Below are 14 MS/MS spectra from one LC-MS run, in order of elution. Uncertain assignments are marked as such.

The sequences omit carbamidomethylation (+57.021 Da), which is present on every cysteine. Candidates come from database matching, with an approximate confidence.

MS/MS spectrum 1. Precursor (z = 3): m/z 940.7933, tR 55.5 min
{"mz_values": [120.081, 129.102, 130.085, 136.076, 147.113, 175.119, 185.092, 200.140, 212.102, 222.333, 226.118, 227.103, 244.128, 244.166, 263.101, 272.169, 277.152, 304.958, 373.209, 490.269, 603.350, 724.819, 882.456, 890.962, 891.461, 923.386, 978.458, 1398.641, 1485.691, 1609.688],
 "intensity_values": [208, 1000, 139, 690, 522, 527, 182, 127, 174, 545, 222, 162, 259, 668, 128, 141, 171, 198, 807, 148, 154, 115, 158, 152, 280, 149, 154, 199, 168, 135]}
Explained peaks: 120.081 = F immonium; 129.102 = y1-H2O; 130.085 = y1-NH3; 136.076 = Y immonium; 147.113 = y1; 185.092 = internal SP; 212.102 = internal PN; 226.118 = b2-H2O; 227.103 = b2-NH3; 244.128 = b2; 263.101 = internal DF; 277.152 = internal IY; 373.209 = y3; 490.269 = b4; 603.350 = b5; 978.458 = y8; 1398.641 = y12; 1485.691 = y13
What it could be:
#1 KDFVIYQEPNVSPSHVTENNFPEK at M+2: strong

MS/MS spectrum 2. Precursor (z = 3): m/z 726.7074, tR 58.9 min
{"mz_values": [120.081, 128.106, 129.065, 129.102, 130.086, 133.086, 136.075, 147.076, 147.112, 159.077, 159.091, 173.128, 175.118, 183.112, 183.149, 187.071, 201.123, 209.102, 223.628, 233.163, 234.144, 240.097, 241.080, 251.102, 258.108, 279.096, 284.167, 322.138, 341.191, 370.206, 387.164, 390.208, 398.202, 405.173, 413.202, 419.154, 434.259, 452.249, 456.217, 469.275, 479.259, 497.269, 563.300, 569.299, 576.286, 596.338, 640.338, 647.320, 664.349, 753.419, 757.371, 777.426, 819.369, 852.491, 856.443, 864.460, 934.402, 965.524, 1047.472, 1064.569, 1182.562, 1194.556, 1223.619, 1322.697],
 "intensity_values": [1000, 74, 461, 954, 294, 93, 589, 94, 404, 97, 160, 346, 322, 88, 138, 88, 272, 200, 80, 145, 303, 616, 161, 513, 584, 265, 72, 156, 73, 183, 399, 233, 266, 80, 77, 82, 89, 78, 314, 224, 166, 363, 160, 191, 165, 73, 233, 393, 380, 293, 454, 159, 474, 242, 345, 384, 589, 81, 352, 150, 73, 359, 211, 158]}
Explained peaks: 129.102 = y1-H2O; 130.086 = y1-NH3; 147.112 = y1; 234.144 = y2; 240.097 = internal EAG-H2O; 258.108 = internal EAG; 434.259 = y4; 563.300 = y5; 647.320 = y6-NH3; 664.349 = y6; 757.371 = b7; 777.426 = y7; 856.443 = b8; 864.460 = y8; 1064.569 = y10; 1182.562 = b11-H2O
What it could be:
#1 KLEEEAGVQESLSLTETVSK at M+1: very strong

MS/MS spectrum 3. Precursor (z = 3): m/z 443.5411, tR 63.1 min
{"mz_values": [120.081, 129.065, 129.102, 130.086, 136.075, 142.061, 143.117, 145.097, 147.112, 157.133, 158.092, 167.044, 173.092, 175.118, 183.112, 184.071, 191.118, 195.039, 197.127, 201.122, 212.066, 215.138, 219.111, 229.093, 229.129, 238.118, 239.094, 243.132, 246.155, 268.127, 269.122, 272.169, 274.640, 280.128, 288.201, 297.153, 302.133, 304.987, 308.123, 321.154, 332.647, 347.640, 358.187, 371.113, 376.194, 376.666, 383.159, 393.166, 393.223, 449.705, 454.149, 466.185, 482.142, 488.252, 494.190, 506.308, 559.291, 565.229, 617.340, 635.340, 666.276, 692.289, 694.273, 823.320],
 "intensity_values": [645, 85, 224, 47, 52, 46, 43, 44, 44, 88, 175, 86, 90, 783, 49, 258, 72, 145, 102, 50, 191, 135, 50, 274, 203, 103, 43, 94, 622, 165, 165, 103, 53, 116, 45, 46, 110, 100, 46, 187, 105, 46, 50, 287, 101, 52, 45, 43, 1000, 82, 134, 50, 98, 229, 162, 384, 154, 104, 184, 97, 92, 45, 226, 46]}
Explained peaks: no assignments
What it could be: unassigned

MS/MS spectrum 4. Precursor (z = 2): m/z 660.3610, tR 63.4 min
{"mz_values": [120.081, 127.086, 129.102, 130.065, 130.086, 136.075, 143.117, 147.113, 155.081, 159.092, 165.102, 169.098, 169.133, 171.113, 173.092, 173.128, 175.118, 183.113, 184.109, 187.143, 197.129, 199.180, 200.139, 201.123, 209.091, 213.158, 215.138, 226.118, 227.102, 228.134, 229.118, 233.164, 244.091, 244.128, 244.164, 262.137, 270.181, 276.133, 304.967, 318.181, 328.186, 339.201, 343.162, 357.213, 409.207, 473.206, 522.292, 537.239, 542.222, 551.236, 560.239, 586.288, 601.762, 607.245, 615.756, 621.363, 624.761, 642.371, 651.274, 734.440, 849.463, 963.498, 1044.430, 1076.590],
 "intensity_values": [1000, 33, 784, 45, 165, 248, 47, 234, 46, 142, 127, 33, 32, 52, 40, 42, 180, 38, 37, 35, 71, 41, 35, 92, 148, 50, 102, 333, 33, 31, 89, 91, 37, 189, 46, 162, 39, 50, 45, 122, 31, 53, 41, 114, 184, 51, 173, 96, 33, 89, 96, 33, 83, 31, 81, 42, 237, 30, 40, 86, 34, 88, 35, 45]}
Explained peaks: 120.081 = F immonium; 129.102 = y1-H2O; 130.086 = y1-NH3; 147.113 = y1; 200.139 = internal LN-CO; 201.123 = internal N[Deamidated]L-CO; 213.158 = internal LV; 226.118 = b2-H2O; 227.102 = b2-NH3; 228.134 = internal LN; 229.118 = internal N[Deamidated]L; 244.128 = b2; 262.137 = y2; 328.186 = internal N[Deamidated]LV; 339.201 = b3-H2O; 343.162 = internal LNN[Deamidated]; 357.213 = b3; 409.207 = y3; 522.292 = y4; 586.288 = b5; 621.363 = y5; 734.440 = y6; 849.463 = y7; 963.498 = y8; 1076.590 = y9
What it could be:
#1 DKLNN[Deamidated]LVLFDK: strong
#2 DKLN[Deamidated]NLVLFDK: very weak
The fragments leave the site open.

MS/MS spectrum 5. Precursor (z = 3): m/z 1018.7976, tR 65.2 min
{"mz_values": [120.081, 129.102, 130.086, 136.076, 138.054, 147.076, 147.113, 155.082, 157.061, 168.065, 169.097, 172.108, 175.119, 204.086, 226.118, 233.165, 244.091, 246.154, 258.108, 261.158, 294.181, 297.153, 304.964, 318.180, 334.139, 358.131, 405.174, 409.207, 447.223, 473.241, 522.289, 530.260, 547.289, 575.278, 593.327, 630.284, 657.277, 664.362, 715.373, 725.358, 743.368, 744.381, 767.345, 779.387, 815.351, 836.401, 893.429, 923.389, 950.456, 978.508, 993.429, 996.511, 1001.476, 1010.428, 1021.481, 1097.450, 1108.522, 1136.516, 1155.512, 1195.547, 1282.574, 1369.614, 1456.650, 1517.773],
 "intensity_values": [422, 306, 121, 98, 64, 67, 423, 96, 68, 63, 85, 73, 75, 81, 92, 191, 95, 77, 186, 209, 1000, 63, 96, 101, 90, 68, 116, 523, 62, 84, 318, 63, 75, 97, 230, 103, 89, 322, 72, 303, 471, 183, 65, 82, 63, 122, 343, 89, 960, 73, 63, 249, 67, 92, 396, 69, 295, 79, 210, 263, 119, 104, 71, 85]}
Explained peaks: 120.081 = F immonium; 129.102 = y1-H2O; 130.086 = y1-NH3; 147.113 = y1; 155.082 = internal GP; 169.097 = internal PA; 226.118 = internal AGP; 233.165 = a2; 244.091 = internal GDA; 258.108 = internal GEA; 261.158 = b2; 294.181 = y2; 297.153 = internal AGPA; 318.180 = b3; 334.139 = internal FGE; 405.174 = internal FGEA; 409.207 = y3; 447.223 = b4; 522.289 = y4; 575.278 = b6; 593.327 = y5; 664.362 = y6; 715.373 = a8; 725.358 = b8-H2O; 743.368 = b8; 779.387 = y7; 836.401 = y8; 893.429 = y9; 950.456 = y10; 978.508 = b11-H2O; 996.511 = b11; 1021.481 = y11; 1108.522 = y12; 1155.512 = y29^2+; 1195.547 = y13; 1282.574 = y14; 1369.614 = y15; 1456.650 = y16
What it could be:
#1 LFGEAGPAPGVGGGGGGGGGSSSSSSAGGGDAALDFK at M+2: very strong

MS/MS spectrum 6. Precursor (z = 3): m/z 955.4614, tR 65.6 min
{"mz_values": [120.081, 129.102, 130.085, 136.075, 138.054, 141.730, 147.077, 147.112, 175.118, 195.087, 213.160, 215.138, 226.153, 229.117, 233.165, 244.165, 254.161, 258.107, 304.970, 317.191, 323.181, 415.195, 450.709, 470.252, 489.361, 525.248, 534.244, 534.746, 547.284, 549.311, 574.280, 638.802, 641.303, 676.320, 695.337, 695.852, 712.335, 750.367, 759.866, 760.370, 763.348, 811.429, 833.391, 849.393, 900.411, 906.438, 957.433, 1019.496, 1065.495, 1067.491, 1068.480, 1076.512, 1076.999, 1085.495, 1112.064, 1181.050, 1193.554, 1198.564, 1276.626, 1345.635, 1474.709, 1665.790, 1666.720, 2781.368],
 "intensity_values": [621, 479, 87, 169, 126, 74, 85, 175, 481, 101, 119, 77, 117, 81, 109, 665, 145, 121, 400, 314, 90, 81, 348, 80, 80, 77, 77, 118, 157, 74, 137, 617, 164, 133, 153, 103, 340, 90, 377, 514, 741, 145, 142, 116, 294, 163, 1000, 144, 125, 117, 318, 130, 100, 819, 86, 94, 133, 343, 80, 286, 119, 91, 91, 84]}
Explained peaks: 120.081 = F immonium; 175.118 = y1; 195.087 = internal HG; 229.117 = b2; 258.107 = internal QE; 317.191 = y3; 450.709 = y8^2+; 534.244 = y10-H2O^2+; 534.746 = y10-NH3^2+; 547.284 = y5; 574.280 = b10^2+; 638.802 = b11^2+; 641.303 = b5; 676.320 = y6; 695.337 = b12^2+; 712.335 = b6; 759.866 = b13^2+; 760.370 = b13^2+ M+1; 763.348 = y7; 833.391 = b14^2+; 849.393 = b7; 900.411 = y8; 957.433 = y9; 1019.496 = b9; 1067.491 = y10-H2O; 1068.480 = y10-NH3; 1076.512 = y19^2+; 1085.495 = y10; 1198.564 = y11; 1345.635 = y12; 1474.709 = y13; 1665.790 = b14
What it could be:
#1 IDFQHAHGLQELEFIQGHSETEAAR at M+1: very strong

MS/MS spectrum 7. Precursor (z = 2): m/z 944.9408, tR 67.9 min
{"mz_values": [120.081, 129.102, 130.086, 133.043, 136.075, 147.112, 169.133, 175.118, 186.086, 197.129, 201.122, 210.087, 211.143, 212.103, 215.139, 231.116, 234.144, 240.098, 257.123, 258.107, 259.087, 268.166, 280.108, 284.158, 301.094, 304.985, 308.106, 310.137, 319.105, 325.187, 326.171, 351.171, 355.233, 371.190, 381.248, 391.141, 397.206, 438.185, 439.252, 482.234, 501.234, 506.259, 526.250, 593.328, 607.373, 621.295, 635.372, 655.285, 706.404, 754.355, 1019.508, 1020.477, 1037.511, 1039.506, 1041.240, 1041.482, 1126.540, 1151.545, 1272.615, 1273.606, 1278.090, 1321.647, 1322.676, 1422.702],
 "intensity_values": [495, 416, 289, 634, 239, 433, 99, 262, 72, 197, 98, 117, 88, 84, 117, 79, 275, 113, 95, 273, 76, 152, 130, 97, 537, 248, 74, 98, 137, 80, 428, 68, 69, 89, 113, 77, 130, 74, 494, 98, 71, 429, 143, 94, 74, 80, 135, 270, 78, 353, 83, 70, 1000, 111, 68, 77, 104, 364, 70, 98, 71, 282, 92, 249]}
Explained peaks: 120.081 = F immonium; 129.102 = y1-H2O; 130.086 = y1-NH3; 133.043 = C(cam) immonium; 136.075 = Y immonium; 147.112 = y1; 212.103 = internal NP; 234.144 = y2; 280.108 = internal CF-CO; 284.158 = internal PSV; 301.094 = b3-H2O; 308.106 = internal CF; 319.105 = b3; 325.187 = internal LNP; 397.206 = y3; 526.250 = y4; 655.285 = y5; 754.355 = y6; 1019.508 = y9-H2O; 1020.477 = y9-NH3; 1037.511 = y9; 1151.545 = y10; 1321.647 = y12; 1422.702 = y13
What it could be:
#1 ASCFTGLNPSVVEEYSK at M+1: very strong

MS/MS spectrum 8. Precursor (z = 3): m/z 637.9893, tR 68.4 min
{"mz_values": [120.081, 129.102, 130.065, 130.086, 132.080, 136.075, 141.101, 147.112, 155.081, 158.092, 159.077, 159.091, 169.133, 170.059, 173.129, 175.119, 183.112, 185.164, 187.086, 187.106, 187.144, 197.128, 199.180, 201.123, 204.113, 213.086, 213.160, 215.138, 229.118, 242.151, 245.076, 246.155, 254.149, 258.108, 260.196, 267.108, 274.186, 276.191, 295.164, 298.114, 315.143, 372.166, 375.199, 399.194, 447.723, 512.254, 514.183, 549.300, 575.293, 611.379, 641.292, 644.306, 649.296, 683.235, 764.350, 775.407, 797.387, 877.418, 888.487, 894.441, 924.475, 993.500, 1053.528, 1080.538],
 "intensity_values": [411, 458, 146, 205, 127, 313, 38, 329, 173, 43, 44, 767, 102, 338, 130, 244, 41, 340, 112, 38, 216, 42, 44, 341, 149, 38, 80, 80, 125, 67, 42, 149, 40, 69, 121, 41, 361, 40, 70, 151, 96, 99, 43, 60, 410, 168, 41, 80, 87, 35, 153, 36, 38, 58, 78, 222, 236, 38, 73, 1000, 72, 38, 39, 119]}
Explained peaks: 120.081 = F immonium; 129.102 = y1-H2O; 130.086 = y1-NH3; 147.112 = y1; 185.164 = a2; 187.144 = y3^2+; 213.160 = b2; 260.196 = y2; 375.199 = y6-NH3^2+; 924.475 = y8; 1053.528 = y9
What it could be:
#1 VLQEEMKEGTDMFIIK at M+1: moderate

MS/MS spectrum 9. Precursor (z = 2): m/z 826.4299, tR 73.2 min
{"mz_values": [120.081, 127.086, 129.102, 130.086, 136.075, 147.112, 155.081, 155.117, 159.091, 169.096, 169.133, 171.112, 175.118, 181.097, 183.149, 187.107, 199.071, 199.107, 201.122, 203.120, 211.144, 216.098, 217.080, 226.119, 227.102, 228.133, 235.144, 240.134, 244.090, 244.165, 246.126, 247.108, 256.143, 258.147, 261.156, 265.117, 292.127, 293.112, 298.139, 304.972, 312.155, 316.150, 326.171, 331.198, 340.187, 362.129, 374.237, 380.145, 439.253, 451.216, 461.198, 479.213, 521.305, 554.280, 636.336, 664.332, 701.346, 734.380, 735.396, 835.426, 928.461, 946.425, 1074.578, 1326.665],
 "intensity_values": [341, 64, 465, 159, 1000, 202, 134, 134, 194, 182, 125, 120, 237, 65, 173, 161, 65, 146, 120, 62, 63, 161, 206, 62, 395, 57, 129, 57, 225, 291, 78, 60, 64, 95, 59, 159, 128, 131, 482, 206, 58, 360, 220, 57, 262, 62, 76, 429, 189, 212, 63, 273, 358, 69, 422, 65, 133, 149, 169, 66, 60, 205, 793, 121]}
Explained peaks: 120.081 = F immonium; 129.102 = y1-H2O; 130.086 = y1-NH3; 136.075 = Y immonium; 147.112 = y1; 169.096 = b2-H2O; 187.107 = b2; 199.071 = internal SE-H2O; 199.107 = internal PE-CO; 217.080 = internal SE; 227.102 = internal PE; 228.133 = internal VQ; 258.147 = y2-NH3; 265.117 = internal EY-CO; 293.112 = internal EY; 298.139 = b3-H2O; 316.150 = b3; 326.171 = internal VPE; 340.187 = internal PEI; 374.237 = y3; 380.145 = internal SEY; 439.253 = internal VPEI; 451.216 = a4; 461.198 = b4-H2O; 479.213 = b4; 521.305 = y4; 554.280 = internal PEIVN[Deamidated]; 636.336 = y5; 701.346 = internal PEIVN[Deamidated]F; 735.396 = y6; 1074.578 = y9
What it could be:
#1 VSEYVPEIVN[Deamidated]FVQK: very strong

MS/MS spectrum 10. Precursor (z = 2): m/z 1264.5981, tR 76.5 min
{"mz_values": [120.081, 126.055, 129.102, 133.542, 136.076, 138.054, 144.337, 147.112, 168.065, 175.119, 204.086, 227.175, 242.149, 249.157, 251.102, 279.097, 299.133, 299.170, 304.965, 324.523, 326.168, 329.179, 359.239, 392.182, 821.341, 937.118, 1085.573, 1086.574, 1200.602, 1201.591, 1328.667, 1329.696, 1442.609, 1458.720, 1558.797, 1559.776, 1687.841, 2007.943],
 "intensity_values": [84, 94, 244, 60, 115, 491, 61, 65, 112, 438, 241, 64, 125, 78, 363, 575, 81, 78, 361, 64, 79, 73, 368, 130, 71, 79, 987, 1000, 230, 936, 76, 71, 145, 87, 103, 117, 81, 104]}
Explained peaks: 136.076 = Y immonium; 175.119 = y1; 227.175 = internal LL; 242.149 = internal IQ; 251.102 = a2; 279.097 = b2; 329.179 = internal IQS; 359.239 = y3; 392.182 = b3; 821.341 = b7-H2O; 1085.573 = y9; 1086.574 = y9 M+1; 1200.602 = y10; 1558.797 = y13; 1687.841 = y14
What it could be:
#1 DYIQSTMETEKDPQCLLDLAR at M+2: strong

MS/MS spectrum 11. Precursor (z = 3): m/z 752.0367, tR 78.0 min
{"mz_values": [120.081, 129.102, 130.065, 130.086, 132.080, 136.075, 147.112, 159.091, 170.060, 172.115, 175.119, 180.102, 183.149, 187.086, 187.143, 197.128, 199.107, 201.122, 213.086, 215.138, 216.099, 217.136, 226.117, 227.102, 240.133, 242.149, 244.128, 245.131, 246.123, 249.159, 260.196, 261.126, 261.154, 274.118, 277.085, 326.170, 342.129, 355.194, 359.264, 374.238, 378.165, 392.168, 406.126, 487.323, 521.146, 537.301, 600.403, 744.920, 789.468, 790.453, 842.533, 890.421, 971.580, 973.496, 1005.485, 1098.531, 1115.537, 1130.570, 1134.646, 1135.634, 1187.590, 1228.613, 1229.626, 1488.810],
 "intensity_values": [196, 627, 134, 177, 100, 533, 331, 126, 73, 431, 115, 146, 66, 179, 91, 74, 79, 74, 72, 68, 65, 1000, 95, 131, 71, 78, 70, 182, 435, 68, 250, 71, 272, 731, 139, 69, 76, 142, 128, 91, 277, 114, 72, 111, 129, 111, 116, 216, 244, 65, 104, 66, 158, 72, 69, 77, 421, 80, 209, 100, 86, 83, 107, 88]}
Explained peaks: 129.102 = y1-H2O; 130.086 = y1-NH3; 136.075 = Y immonium; 147.112 = y1; 217.136 = a2; 245.131 = b2; 260.196 = y2; 342.129 = internal EDP; 355.194 = internal PEK; 359.264 = y3; 392.168 = b3; 406.126 = internal M[Oxidation]EE; 487.323 = y4; 600.403 = y5; 744.920 = y12^2+; 842.533 = y7; 971.580 = y8; 1134.646 = y9; 1488.810 = y12
What it could be:
#1 MLM[Oxidation]EEDPEKYEELLQVIK at M+1: strong
#2 M[Oxidation]LMEEDPEKYEELLQVIK at M+1: very weak
The fragments leave the site open.

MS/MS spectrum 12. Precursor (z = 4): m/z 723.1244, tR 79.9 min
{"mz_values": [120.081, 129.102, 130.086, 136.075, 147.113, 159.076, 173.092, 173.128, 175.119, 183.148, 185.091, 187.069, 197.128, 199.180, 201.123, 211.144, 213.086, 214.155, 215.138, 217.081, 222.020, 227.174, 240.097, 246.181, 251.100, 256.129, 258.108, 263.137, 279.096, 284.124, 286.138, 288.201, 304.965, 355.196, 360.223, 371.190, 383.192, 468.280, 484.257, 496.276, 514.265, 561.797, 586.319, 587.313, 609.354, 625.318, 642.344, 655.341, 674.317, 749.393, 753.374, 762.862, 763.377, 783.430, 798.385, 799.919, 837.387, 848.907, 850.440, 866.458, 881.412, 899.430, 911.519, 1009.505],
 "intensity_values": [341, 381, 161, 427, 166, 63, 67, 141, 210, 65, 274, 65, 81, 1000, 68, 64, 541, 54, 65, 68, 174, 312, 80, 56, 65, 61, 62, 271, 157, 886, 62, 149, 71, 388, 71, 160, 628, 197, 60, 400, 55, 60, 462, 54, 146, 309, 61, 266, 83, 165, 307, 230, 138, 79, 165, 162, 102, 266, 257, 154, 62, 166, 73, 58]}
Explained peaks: 129.102 = y1-H2O; 130.086 = y1-NH3; 147.113 = y1; 199.180 = a2; 227.174 = b2; 246.181 = y2; 284.124 = internal PDA; 286.138 = internal DAV; 360.223 = y3; 371.190 = internal LEQ; 383.192 = internal PDAV; 496.276 = internal PDAVL; 561.797 = y9^2+; 586.319 = y5; 609.354 = b6; 625.318 = internal PDAVLE; 655.341 = y6-H3PO4; 749.393 = y14-H3PO4^2+; 762.862 = y13^2+; 783.430 = y7-H3PO4; 798.385 = y14^2+; 799.919 = y15-H3PO4^2+; 848.907 = y15^2+; 850.440 = y16-H3PO4^2+; 881.412 = y7; 899.430 = y16^2+; 911.519 = y8-H3PO4; 1009.505 = y8
What it could be:
#1 LLPDAVLEQLTTASEADIKKS[Phospho]PENVK: very strong

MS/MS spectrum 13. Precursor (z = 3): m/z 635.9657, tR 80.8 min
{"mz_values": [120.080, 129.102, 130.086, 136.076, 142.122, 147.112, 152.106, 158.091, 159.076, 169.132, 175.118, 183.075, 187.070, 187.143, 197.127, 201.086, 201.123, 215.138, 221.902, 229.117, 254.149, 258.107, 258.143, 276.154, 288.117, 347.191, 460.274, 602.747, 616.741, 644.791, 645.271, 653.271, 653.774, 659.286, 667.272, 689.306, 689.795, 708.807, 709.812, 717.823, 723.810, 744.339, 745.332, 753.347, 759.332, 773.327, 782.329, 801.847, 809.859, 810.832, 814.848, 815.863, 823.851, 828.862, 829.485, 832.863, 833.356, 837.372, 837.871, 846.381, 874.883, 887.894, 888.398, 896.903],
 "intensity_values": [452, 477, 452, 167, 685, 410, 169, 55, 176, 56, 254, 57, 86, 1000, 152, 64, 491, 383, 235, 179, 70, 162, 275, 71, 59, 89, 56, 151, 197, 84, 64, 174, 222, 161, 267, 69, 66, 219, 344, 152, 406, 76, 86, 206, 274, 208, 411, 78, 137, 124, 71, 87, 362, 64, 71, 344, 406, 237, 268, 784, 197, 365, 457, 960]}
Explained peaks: 120.080 = F immonium; 129.102 = y1-H2O; 130.086 = y1-NH3; 147.112 = y1; 159.076 = internal TG; 183.075 = internal EA-H2O; 187.070 = internal GE; 187.143 = a2; 197.127 = b2-H2O; 201.086 = internal EA; 215.138 = b2; 254.149 = b3-H2O; 258.107 = internal GEA; 258.143 = y2-H2O; 276.154 = y2; 288.117 = internal TGE; 347.191 = y3; 460.274 = y4; 717.823 = y12^2+; 744.339 = y13-H2O^2+; 753.347 = y13^2+; 837.372 = y15-H2O^2+; 837.871 = y15-NH3^2+; 846.381 = y15^2+; 887.894 = y16-H2O^2+; 888.398 = y16-NH3^2+; 896.903 = y16^2+
What it could be:
#1 ITGEAFVQFASQELAEK, carrying a calcium ion in place of two protons (+37.947 Da) at an undetermined site: strong

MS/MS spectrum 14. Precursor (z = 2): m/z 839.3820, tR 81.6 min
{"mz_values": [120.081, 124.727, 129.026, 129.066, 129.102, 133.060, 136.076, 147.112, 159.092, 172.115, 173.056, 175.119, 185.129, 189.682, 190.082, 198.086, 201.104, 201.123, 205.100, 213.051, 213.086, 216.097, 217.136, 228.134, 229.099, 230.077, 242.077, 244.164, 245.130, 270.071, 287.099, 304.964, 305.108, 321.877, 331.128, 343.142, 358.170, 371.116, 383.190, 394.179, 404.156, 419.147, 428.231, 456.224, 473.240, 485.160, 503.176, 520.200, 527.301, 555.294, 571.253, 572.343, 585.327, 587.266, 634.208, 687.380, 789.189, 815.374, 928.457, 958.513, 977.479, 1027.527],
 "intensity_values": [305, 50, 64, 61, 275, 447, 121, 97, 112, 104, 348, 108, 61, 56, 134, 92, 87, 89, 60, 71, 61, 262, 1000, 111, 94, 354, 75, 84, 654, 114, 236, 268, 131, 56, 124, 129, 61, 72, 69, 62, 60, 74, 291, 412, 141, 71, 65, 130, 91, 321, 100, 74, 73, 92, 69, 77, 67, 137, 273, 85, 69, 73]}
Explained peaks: 133.060 = y1; 173.056 = y2-NH3; 190.082 = y2; 198.086 = internal TN-H2O; 201.104 = internal PM-CO; 213.086 = internal DP; 216.097 = internal TN; 217.136 = a2; 228.134 = internal GGI; 229.099 = internal PM; 230.077 = internal ND; 245.130 = b2; 287.099 = y3-H2O; 305.108 = y3; 343.142 = internal PMGG; 419.147 = y4; 456.224 = internal PMGGI; 473.240 = b4; 503.176 = y5-NH3; 520.200 = y5; 555.294 = internal PMGGIV; 634.208 = y6-NH3; 815.374 = b8; 928.457 = b9; 1027.527 = b10
What it could be:
#1 MLLDPMGGIVMTNDGN: very strong

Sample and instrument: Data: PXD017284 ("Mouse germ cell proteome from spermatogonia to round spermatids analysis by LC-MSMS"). The sample material stems from Mus musculus. The sample: material: male germ cells; fraction: fraction 2. Enzyme used for proteolysis: trypsin. Fragmentation was carried out by HCD, with Q Exactive HF as the instrument.